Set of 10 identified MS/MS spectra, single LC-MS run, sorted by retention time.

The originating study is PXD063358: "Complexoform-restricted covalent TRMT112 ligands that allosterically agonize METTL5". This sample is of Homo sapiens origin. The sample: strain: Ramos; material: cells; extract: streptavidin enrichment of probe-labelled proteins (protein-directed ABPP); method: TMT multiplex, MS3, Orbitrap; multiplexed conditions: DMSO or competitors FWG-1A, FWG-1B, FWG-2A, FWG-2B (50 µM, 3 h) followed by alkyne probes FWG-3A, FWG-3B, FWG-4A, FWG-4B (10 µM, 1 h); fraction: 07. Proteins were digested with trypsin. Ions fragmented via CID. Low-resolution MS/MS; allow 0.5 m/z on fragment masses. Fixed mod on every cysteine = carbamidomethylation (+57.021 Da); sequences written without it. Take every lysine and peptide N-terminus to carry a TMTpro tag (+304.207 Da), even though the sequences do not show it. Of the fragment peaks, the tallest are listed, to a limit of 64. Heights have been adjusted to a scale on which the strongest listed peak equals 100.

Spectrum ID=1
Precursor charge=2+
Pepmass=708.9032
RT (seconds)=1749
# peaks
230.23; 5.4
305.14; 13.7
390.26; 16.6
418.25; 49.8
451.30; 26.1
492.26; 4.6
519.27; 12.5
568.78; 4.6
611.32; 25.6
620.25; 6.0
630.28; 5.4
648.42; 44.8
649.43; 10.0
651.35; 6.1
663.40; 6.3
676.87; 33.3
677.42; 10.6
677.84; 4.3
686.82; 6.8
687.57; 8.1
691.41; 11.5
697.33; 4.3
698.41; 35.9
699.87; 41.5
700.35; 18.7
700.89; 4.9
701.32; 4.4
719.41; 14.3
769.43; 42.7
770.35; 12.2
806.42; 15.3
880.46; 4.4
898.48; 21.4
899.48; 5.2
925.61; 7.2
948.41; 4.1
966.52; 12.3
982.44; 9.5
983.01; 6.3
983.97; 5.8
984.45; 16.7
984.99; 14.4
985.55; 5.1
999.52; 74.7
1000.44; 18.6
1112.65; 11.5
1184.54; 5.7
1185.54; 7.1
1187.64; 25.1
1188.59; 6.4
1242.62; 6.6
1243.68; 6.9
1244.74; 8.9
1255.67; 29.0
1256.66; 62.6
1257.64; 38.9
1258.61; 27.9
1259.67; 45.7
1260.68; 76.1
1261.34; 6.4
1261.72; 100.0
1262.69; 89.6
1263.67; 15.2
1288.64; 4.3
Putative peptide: LTEASCK [0.99]
PTMs: only the fixed ones
Molecular formula: C48[13C]14H107N11[15N]4O19S
Source protein: NACHT, LRR and PYD domains-containing protein 7 (NLRP7, Q8WX94)
Assigned peaks: 999.52 y6, 418.25 b1, 648.42 b3, 769.43 y4, 699.87 p-H2O^2, 698.41 y3, 451.30 y1, 611.32 y2, 898.48 y5, 1000.44 y6 iso1, 390.26 a1, 806.42 b5, 719.41 b4, 519.27 b2, 966.52 b6, 770.35 y4 iso1, 691.41 a4, 649.43 b3 iso1, 982.44 y6-NH3, 620.25 a3, 630.28 b3-H2O, 899.48 y5 iso1, 880.46 y5-H2O, 948.41 b6-H2O

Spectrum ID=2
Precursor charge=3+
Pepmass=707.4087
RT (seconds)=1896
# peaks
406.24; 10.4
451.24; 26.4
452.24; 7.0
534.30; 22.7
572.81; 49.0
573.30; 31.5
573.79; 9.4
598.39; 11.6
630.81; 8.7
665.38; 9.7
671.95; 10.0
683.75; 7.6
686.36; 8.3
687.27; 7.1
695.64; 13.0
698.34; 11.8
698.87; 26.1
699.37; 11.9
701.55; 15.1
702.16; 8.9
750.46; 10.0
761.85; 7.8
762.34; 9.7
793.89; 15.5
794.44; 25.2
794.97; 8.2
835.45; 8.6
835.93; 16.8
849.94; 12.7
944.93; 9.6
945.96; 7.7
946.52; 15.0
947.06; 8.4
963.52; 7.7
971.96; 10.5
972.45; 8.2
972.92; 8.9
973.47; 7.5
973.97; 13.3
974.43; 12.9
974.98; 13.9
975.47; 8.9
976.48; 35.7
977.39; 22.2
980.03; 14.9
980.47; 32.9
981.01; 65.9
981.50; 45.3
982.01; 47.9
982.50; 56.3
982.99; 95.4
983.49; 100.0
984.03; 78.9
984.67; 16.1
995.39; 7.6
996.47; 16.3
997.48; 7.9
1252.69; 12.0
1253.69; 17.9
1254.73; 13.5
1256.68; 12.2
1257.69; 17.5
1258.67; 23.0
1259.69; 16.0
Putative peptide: TQPTEDNKFK [0.90]
PTMs: only the fixed ones
Molecular formula: C76[13C]21H157N17[15N]6O28
Source protein: DNA (cytosine-5)-methyltransferase 1 (DNMT1, P26358)
Assigned peaks: 572.81 y4^2 or y9^3, 976.48 b6, 451.24 y1, 794.44 y8^2, 534.30 b2, 977.39 b6 iso1, 835.93 b9^2, 701.55 p-H2O^3, 598.39 y2, 406.24 b1, 762.34 b8^2, 630.81 y5^2, 452.24 y1 iso1

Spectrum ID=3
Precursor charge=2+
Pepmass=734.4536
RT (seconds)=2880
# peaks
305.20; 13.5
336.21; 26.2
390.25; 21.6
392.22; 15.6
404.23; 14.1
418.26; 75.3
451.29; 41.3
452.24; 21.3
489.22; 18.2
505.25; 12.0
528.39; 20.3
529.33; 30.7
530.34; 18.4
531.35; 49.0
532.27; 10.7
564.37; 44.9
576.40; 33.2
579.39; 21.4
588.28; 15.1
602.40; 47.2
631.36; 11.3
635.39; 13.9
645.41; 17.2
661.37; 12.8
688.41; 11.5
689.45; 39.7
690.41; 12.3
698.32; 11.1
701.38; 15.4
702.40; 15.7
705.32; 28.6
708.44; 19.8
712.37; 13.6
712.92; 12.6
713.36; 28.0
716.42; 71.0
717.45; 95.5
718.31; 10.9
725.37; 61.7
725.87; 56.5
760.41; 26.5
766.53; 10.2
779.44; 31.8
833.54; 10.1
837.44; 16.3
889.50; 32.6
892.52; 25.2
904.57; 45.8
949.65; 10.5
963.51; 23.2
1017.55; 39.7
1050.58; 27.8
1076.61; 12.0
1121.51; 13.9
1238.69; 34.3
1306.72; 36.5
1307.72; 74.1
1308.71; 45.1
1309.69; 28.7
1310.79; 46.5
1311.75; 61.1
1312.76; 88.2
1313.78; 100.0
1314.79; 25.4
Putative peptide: SLALAEQK [0.99]
PTMs: only the fixed ones
Molecular formula: C53[13C]14H116N12[15N]4O19
Source protein: TRAF3-interacting JNK-activating modulator (TRAF3IP3, Q9Y228)
Assigned peaks: 725.37 p-H2O^2, 451.29 y1, 689.45 b4, 1017.55 b7, 576.40 b3, 889.50 b6, 779.44 y4, 760.41 b5, 892.52 y5, 963.51 y6, 390.25 y4^2, 579.39 y2, 708.44 y3, 392.22 b1, 505.25 b2, 1076.61 y7

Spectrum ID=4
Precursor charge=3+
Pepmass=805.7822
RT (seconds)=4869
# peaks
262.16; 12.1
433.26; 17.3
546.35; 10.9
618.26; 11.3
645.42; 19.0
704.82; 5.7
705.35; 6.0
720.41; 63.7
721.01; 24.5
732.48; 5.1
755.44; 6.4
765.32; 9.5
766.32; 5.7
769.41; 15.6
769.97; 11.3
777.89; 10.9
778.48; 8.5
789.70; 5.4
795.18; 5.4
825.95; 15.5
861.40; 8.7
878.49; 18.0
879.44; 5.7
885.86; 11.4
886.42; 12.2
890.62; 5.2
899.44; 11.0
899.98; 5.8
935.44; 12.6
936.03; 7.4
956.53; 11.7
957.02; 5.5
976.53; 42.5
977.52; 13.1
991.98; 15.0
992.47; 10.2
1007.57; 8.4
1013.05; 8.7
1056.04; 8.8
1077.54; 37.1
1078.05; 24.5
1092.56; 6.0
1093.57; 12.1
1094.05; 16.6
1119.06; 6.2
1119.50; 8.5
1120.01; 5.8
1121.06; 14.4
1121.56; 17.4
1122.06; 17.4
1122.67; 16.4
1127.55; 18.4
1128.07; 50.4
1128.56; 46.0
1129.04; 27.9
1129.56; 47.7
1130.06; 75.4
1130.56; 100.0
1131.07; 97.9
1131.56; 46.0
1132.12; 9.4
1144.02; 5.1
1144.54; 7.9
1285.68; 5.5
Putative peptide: QIVSEDKELFNLESR [0.99]
PTMs: only the fixed ones
Molecular formula: C94[13C]14H177N23[15N]4O34
Source protein: Protein Mis18-alpha (MIS18A, Q9NYP9)
Assigned peaks: 720.41 y9^2, 976.53 b6, 1077.54 b13^2, 645.42 b3, 878.49 y7, 1121.56 b14^2, 433.26 b1, 825.95 b9^2, 991.98 y14^2, 977.52 b6 iso1, 935.44 y13^2, 886.42 y12^2, 262.16 y2, 956.53 b11^2, 618.26 y5, 899.44 b10^2, 546.35 b2, 777.89 y10^2, 765.32 y6, 861.40 b5, 1013.05 b12^2, 1007.57 y8, 705.35 b7^2, 766.32 y6 iso1, 879.44 y7 iso1, 890.62 b10-H2O^2, 732.48 b4

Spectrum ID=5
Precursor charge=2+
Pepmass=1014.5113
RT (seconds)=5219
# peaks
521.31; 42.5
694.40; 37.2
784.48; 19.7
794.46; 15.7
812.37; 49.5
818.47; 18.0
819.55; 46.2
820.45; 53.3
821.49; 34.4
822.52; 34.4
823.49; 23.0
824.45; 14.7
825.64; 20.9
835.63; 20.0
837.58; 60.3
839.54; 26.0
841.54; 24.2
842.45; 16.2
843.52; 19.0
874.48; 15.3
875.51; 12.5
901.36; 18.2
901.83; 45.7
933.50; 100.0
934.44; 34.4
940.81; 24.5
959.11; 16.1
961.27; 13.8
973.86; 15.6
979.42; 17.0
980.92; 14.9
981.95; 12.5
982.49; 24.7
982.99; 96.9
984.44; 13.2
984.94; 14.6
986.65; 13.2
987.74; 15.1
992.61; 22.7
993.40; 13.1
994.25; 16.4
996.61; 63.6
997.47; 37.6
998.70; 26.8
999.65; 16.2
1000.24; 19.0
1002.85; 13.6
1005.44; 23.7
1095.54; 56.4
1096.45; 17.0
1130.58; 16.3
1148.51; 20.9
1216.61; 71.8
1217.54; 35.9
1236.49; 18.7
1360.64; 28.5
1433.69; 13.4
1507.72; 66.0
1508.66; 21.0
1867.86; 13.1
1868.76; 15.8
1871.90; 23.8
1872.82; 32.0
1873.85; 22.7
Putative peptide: TDFGSPGEPQIIFCR [0.90]
PTMs: only the fixed ones
Molecular formula: C84[13C]7H139N21[15N]2O27S
Source protein: Receptor-type tyrosine-protein phosphatase C (PTPRC, P08575)
Assigned peaks: 933.50 y7, 1216.61 y10, 1507.72 y13, 1095.54 b8, 812.37 b5, 521.31 b2, 1217.54 y10 iso1, 934.44 y7 iso1, 1360.64 y12, 1005.44 p-H2O^2, 1508.66 y13 iso1, 784.48 a5, 818.47 y6-H2O, 1096.45 b8 iso1, 794.46 b5-H2O, 1433.69 b11

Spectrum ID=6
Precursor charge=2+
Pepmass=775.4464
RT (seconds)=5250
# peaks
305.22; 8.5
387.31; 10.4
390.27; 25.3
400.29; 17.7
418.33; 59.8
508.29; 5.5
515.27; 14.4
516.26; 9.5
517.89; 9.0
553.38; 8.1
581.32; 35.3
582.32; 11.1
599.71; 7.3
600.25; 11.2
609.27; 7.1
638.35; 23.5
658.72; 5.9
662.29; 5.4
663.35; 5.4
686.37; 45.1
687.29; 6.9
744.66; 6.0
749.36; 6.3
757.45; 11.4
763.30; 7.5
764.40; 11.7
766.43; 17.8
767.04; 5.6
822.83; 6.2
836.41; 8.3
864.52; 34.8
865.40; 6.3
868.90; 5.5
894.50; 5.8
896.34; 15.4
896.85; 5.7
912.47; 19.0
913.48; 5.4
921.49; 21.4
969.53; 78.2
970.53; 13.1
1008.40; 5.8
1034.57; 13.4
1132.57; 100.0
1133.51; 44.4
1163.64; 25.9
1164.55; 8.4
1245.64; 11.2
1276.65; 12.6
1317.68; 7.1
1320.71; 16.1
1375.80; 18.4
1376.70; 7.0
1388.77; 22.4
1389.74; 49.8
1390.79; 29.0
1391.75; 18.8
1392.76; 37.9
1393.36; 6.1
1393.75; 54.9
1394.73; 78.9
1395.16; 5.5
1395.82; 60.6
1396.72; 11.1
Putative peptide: LYGPEGLELVR [0.99]
PTMs: only the fixed ones
Molecular formula: C65[13C]7H117N15[15N]2O20
Source protein: Interferon regulatory factor 8 (IRF8, Q02556)
Assigned peaks: 1132.57 y10, 969.53 y9, 418.33 b1, 686.37 y6, 1133.51 y10 iso1, 581.32 b2, 864.52 b5, 1163.64 b8, 390.27 a1, 638.35 b3, 921.49 b6, 912.47 y8, 1375.80 b10, 766.43 p-H2O^2, 1034.57 b7, 970.53 y9 iso1, 1276.65 b9, 582.32 b2 iso1, 387.31 y3, 516.26 y4, 1164.55 b8 iso1, 553.38 a2, 1376.70 b10 iso1, 687.29 y6 iso1, 865.40 b5 iso1, 894.50 y8-H2O, 913.48 y8 iso1

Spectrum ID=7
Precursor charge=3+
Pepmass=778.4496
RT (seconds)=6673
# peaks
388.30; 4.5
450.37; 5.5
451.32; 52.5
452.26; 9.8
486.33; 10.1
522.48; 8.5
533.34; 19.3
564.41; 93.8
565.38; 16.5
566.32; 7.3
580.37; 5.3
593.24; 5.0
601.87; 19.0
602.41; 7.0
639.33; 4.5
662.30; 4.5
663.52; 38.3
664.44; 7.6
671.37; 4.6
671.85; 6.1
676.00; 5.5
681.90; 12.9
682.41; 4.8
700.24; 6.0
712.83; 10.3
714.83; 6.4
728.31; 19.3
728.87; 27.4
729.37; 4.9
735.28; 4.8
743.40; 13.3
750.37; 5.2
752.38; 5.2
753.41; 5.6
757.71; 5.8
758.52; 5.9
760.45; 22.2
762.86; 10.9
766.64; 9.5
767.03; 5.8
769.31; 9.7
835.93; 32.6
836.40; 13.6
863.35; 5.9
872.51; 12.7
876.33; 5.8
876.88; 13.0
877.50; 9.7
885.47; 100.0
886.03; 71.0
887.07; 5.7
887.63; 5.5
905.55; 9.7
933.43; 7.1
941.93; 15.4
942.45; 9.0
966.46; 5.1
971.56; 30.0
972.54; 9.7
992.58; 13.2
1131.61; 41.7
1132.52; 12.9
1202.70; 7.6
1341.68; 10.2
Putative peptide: DIPIEVCPISNQVLK [0.99]
PTMs: only the fixed ones
Molecular formula: C92[13C]14H179N21[15N]4O30S
Source protein: Adenosine deaminase 2 (ADA2, Q9NZK5)
Assigned peaks: 885.47 b13^2, 564.41 y2, 451.32 y1, 1131.61 b7, 663.52 y3, 835.93 b12^2, 971.56 b6, 533.34 b2, 601.87 y8^2, 565.38 y2 iso1, 941.93 b14^2, 743.40 b4, 992.58 y6, 1132.52 b7 iso1, 681.90 y9^2, 872.51 b5, 762.86 b11-H2O^2, 1341.68 b9, 486.33 b6^2, 452.26 y1 iso1, 972.54 b6 iso1, 905.55 y5, 664.44 y3 iso1, 1202.70 y8, 714.83 b10^2, 887.63 y5-H2O, 671.37 b9^2

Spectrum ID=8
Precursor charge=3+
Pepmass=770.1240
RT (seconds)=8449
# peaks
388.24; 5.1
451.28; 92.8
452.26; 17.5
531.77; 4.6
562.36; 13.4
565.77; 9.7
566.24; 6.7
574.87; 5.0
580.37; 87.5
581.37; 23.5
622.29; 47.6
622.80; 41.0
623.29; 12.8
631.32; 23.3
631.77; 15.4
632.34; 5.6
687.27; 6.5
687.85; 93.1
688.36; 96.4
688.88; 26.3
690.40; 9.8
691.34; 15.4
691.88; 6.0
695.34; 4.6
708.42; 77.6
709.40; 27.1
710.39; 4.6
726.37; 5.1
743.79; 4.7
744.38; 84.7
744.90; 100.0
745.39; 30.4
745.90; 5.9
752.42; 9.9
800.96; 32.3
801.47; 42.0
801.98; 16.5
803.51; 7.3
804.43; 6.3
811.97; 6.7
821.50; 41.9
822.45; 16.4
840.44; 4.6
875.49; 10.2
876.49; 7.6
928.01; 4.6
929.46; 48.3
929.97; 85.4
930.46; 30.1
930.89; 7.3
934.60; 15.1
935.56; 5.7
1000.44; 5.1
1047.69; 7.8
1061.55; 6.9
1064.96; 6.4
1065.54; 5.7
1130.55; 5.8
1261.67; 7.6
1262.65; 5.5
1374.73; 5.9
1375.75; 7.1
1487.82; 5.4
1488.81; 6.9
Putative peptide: AGIDTIGESILILQEK [0.99]
PTMs: only the fixed ones
Molecular formula: C91[13C]14H180N20[15N]4O32
Source protein: Helicase POLQ-like (HELQ, Q8TDG4)
Assigned peaks: 744.90 b12^2, 688.36 b11^2, 451.28 y1, 580.37 y2, 929.97 b15^2, 708.42 y3, 622.29 b10-H2O^2, 801.47 b13^2, 821.50 y4, 709.40 y3 iso1, 581.37 y2 iso1, 631.32 b10^2, 452.26 y1 iso1, 822.45 y4 iso1, 691.34 y3-NH3, 934.60 y5, 562.36 y2-H2O, 875.49 b6, 690.40 y3-H2O, 565.77 b9-H2O^2, 1047.69 y6, 1261.67 b10, 803.51 y4-H2O, 1061.55 b8, 1374.73 b11, 1130.55 b9-H2O, 935.56 y5 iso1, 1262.65 b10 iso1, 1487.82 b12, 574.87 b9^2

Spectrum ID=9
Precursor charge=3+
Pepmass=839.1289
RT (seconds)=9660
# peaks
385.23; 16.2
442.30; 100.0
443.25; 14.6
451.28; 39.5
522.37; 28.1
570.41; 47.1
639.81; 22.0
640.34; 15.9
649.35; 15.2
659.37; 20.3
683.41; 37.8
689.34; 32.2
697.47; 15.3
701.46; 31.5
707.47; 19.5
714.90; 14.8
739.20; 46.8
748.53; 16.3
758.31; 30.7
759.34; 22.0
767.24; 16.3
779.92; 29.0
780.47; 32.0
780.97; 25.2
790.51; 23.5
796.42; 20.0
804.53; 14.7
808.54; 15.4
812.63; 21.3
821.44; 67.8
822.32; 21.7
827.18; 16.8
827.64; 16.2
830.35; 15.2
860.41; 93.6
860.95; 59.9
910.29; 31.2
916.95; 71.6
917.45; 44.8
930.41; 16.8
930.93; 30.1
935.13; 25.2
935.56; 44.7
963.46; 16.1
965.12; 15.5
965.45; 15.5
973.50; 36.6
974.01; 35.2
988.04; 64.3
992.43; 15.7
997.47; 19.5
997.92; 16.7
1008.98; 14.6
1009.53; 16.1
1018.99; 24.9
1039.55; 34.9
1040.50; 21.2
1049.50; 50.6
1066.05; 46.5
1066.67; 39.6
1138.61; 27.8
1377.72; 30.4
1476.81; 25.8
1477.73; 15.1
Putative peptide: AVLIDM(ox)EEGVVNEILQGPLR [0.90]
PTMs: oxidation on M6
Molecular formula: C104[13C]7H188N26[15N]2O35S
Source protein: Tubulin epsilon chain (TUBE1, Q9UJT0)
Assigned peaks: 442.30 y4, 860.41 b13^2, 916.95 b14^2, 739.20 b11^2, 1066.05 b17^2, 683.41 y6, 973.50 b15^2, 1039.55 y9, 689.34 b10^2, 701.46 b4, 1377.72 b10, 1138.61 y10, 1476.81 b11, 1040.50 y9 iso1, 796.42 y7, 385.23 y3, 963.46 b6, 1477.73 b11 iso1, 443.25 y4 iso1

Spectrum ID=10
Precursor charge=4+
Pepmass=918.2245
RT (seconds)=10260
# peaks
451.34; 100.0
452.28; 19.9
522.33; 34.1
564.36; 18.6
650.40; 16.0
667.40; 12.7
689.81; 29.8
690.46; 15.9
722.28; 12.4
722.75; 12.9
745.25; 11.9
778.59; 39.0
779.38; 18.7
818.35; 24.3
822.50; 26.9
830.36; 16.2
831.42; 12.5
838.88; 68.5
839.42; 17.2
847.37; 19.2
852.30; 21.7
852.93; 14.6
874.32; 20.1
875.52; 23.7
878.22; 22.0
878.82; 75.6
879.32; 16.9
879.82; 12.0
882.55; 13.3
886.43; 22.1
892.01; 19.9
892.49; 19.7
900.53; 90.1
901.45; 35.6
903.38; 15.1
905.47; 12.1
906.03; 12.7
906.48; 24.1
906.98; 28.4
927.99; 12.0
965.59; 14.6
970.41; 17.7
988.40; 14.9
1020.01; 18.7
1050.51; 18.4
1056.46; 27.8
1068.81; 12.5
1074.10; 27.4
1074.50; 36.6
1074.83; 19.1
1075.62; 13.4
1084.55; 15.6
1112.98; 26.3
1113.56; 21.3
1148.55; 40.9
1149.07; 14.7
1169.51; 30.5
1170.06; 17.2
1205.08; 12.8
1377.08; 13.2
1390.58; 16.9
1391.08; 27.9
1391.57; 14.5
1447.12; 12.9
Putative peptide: ELAEQYEM(ox)EIFDYELLSQNLIQQAK [0.90]
PTMs: oxidation on M8
Molecular formula: C152[13C]14H259N33[15N]4O53S
Source protein: Dedicator of cytokinesis protein 2 (DOCK2, Q92608)
Assigned peaks: 451.34 y1, 778.59 y4, 522.33 y2, 1169.51 b16^2, 875.52 b5, 452.28 y1 iso1, 1390.58 b20^2, 650.40 y3, 1447.12 b21^2 or y10, 667.40 y9^2